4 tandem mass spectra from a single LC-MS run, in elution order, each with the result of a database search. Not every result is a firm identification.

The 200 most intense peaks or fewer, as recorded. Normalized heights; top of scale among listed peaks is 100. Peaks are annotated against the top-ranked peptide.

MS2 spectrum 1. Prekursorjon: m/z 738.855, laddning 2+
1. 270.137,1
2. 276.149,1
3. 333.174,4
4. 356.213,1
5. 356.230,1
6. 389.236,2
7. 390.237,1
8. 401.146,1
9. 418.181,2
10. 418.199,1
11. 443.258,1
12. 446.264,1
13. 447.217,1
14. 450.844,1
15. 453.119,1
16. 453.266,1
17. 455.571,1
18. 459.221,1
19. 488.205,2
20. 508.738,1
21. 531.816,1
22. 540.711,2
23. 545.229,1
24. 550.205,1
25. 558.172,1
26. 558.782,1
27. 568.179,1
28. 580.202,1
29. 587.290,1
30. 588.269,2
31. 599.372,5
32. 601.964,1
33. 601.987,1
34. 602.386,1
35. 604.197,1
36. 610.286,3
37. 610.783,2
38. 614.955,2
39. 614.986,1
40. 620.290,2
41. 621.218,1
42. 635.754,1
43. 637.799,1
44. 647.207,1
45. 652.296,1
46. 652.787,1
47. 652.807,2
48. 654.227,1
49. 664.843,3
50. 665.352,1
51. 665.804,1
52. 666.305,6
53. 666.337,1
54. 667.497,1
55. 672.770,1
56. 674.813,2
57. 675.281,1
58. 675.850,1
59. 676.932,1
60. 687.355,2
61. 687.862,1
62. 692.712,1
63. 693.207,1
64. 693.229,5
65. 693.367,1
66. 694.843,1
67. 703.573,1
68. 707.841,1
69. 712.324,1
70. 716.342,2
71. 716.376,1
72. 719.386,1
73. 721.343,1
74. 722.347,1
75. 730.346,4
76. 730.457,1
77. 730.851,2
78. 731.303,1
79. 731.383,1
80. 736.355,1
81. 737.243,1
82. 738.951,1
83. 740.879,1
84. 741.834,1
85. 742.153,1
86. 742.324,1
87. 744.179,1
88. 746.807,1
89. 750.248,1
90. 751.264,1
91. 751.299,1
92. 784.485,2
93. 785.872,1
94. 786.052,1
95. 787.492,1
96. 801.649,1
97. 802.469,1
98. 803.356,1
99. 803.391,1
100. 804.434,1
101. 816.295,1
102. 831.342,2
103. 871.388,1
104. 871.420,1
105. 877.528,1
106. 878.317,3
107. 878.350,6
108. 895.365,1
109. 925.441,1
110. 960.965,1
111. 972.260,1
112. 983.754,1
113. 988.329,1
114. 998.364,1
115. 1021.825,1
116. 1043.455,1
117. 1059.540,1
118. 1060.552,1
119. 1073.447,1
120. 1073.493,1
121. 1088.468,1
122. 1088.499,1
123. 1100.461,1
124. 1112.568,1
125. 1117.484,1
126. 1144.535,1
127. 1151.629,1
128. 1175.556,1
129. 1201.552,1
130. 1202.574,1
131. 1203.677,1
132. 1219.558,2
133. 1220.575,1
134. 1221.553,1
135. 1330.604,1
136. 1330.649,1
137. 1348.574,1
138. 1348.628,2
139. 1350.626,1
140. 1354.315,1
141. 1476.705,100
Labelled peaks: none made
Candidate peptides: unknown
Precursor neutral mass: 1475.695 Da

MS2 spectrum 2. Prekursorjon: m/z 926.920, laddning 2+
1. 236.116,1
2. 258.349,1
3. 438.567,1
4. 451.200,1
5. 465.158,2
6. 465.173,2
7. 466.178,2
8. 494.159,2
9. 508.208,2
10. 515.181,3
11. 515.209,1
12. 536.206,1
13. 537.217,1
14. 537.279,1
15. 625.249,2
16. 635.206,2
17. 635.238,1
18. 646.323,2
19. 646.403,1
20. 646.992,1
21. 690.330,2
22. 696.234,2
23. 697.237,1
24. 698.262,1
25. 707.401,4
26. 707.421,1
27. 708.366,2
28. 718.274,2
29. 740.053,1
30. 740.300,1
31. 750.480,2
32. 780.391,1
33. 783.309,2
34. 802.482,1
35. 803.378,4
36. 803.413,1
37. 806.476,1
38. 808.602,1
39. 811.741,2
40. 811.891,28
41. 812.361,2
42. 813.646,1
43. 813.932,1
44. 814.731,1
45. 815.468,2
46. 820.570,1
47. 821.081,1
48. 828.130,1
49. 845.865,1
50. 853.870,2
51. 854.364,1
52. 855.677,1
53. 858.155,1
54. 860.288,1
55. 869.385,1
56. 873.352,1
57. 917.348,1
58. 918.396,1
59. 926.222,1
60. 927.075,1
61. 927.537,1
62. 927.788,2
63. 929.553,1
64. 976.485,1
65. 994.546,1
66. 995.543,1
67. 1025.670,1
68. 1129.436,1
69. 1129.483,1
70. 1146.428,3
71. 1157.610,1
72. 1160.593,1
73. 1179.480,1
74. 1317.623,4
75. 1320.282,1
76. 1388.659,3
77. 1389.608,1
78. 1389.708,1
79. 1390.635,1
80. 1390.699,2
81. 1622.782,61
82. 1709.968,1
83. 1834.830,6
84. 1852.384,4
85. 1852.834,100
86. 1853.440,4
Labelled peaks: 465.173 is b4; 508.208 is a5; 515.181 is b9-H2O^2+; 536.206 is b5; 696.234 is b6; 697.237 is b6 13C; 707.401 is y5; 803.378 is y13-NH3^2+; 806.476 is y6; 811.891 is y13^2+; 853.870 is b14^2+; 854.364 is b14^2+ 13C; 994.546 is y8; 995.543 is y8 13C; 1157.610 is y9; 1622.782 is y13; 1852.834 is prec
Candidate peptides:
- DDPHAC(+57.02)YSTVFDK(+57.02)LK, probability 45%
- DDPHAC(+57.02)YSTVFD(+57.02)KLK, probability 25%
- anything else, probability 30%
The peaks do not settle the modification site.
Precursor neutral mass: 1851.825 Da

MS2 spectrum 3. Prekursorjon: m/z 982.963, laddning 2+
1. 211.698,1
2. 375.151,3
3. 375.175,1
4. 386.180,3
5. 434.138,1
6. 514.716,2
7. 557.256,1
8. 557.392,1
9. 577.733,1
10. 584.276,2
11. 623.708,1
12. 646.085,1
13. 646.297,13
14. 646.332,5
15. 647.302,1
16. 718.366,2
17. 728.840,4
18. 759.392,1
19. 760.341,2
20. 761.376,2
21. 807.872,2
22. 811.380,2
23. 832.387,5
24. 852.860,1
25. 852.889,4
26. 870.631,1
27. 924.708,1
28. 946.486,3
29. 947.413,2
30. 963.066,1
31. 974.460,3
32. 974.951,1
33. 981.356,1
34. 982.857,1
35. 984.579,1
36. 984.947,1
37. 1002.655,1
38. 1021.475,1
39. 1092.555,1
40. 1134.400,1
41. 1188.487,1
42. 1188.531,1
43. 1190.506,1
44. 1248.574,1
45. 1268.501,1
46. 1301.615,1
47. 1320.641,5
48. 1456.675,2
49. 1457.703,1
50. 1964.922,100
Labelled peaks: 386.180 is internal-TFH; 646.297 is y5; 646.332 is b5; 647.302 is y5 13C; 728.840 is y12^2+; 759.392 is y6; 807.872 is b14-H2O^2+; 832.387 is b7; 852.889 is y14^2+; 974.460 is prec-NH3^2+; 1188.531 is b10-H2O; 1248.574 is y10; 1301.615 is b11-H2O; 1456.675 is y12; 1964.922 is prec
Candidate peptides:
- LFTFHADIC(+57.02)TLPDTE(+57.02)K, probability 25%
- LFTFHADIC(+57.02)TLPD(+57.02)TEK, probability 10%
- anything else, probability 65%
The peaks do not settle the modification site.
Precursor neutral mass: 1963.911 Da

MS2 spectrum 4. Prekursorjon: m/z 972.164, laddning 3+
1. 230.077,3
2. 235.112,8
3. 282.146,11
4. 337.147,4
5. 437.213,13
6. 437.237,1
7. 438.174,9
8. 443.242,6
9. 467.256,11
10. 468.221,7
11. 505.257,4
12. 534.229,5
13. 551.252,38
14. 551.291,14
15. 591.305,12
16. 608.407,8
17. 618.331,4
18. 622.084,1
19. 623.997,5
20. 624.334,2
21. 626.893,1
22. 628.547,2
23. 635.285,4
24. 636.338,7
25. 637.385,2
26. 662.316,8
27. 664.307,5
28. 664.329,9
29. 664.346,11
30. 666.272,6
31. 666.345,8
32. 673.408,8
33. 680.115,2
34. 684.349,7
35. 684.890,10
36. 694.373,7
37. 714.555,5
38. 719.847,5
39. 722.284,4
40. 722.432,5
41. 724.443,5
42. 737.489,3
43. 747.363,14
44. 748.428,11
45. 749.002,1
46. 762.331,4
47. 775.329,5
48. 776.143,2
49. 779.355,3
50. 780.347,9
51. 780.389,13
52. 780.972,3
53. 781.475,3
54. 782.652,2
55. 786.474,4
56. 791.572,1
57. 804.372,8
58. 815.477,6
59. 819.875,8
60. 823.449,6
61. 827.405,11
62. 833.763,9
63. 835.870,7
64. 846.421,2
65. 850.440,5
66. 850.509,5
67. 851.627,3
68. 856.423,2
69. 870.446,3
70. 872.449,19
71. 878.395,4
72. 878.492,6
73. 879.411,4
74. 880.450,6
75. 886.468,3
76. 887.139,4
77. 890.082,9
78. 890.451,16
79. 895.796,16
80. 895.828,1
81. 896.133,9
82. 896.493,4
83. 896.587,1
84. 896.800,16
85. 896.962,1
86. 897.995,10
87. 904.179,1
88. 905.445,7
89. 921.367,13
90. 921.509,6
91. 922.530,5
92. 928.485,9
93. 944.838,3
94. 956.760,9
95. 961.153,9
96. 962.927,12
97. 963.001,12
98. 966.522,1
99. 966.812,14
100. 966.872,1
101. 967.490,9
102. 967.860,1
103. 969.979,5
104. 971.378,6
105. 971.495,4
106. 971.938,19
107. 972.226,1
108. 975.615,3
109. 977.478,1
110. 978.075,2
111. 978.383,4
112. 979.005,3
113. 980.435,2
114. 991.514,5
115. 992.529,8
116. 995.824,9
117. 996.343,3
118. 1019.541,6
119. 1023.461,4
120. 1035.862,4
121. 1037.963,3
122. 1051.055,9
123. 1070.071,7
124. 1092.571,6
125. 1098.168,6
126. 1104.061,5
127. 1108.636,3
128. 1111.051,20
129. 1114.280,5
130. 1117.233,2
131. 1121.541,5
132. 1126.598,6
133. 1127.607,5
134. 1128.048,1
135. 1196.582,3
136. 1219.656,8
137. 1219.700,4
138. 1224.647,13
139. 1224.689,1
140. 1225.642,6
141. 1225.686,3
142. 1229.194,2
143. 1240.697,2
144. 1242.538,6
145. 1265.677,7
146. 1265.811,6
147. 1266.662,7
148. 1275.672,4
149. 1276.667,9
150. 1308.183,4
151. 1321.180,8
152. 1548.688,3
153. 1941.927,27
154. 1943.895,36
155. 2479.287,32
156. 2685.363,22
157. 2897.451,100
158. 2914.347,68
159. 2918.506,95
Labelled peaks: none made
Candidate peptides: unassigned
Precursor neutral mass: 2913.470 Da

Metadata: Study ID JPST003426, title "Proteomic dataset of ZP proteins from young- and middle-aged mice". This one is from Mus musculus. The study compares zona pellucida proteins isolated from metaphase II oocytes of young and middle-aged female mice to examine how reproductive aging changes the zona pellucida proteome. Recorded for this sample: material: zona pellucida from MII oocytes. The sample was digested using trypsin.